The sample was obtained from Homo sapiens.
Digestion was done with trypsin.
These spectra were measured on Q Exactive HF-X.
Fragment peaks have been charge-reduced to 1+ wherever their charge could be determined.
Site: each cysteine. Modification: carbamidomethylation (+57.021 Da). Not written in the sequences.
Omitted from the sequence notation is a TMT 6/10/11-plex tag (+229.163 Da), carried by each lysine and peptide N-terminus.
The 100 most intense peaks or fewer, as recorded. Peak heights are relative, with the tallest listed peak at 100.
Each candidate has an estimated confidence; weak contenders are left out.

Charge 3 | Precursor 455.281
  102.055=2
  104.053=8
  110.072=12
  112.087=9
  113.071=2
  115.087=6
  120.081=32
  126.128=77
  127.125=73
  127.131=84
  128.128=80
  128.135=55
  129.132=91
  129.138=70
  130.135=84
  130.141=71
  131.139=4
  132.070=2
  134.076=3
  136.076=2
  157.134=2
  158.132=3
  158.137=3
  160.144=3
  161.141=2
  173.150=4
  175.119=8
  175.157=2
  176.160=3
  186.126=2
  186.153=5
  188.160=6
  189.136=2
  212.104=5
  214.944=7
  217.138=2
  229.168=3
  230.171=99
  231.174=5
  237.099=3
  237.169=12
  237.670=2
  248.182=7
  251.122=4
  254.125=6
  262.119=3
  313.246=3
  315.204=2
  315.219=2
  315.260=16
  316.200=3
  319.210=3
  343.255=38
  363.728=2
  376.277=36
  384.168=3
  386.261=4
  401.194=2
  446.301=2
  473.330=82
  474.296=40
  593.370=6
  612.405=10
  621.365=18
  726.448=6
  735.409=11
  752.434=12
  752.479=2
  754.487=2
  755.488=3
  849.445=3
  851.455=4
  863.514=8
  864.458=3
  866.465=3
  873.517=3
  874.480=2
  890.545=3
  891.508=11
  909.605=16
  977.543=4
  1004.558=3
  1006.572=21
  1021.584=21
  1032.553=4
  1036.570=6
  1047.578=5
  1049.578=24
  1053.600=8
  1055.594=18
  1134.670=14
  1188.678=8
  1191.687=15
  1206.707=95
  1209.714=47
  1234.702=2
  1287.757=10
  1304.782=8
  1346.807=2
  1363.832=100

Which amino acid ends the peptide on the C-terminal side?
Lysine (K)

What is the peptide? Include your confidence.
IMFNRPK
P(correct): 0.99

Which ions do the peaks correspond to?
376.28 y1, 473.33 y2, 237.17 y2^2, 315.22 y3^2, 890.55 y5, 1021.58 y6, 343.26 b1, 474.30 b2, 621.37 b3, 735.41 b4, 891.51 b5, 612.41 y3-NH3, 726.45 y4-NH3, 363.73 y4-NH3^2, 873.52 y5-NH3, 1004.56 y6-NH3, 874.48 b5-NH3, 315.26 a1, 446.30 a2, 593.37 a3, 863.51 a5, 1363.83 p, 104.05 imm. M, 112.09 imm. R-NH3, 120.08 imm. F, 230.17 intact tag, 126.13 reporter ion, 127.13 reporter ion, 127.13 reporter ion, 128.13 reporter ion, 128.14 reporter ion, 129.13 reporter ion, 129.14 reporter ion, 130.14 reporter ion, 130.14 reporter ion, 131.14 reporter ion, 231.17 intact tag isotope, 237.67 y2^2 isotope

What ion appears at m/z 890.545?
The signal at m/z 890.545 is annotated y5: the last 5 residues (FNRPK), charge 1+.

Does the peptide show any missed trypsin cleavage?
Zero.